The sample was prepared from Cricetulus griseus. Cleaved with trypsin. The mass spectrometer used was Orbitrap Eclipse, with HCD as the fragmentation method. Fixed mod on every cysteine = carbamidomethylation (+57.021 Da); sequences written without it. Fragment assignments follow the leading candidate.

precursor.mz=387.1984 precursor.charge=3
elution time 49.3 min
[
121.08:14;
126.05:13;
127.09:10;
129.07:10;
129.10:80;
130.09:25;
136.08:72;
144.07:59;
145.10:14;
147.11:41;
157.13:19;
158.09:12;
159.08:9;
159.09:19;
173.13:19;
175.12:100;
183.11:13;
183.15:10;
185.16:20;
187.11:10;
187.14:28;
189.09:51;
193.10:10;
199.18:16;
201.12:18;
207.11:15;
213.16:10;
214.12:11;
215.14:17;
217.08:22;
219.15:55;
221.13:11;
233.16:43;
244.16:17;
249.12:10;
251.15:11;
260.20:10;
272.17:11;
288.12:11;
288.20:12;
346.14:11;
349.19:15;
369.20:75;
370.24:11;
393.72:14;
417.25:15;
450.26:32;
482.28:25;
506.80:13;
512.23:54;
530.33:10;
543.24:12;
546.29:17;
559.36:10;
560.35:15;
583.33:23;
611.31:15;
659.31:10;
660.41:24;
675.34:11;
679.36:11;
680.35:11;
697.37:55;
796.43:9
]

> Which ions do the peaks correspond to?
y1 +R at 175.12; y3 +GH at 369.20; y4 +I at 482.28; y5 +T at 583.33; y6 +N at 697.37; y6 2+ at 349.19; y7 +V at 796.43; b2 +DT at 217.08; y1-NH3 at 158.09; y6-H2O at 679.36; y6-NH3 at 680.35; b3-H2O at 346.14; a2 at 189.09

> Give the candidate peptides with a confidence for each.
DTFVNTIGHR
Probability: 99%

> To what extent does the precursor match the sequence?
The calculated value is m/z 387.2000, and the resulting error is -4.1 ppm.

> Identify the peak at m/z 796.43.
The ion y7 gives the peak at m/z 796.43; it corresponds to the last 7 residues (VNTIGHR), charge 1+.

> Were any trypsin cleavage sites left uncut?
Zero missed sites.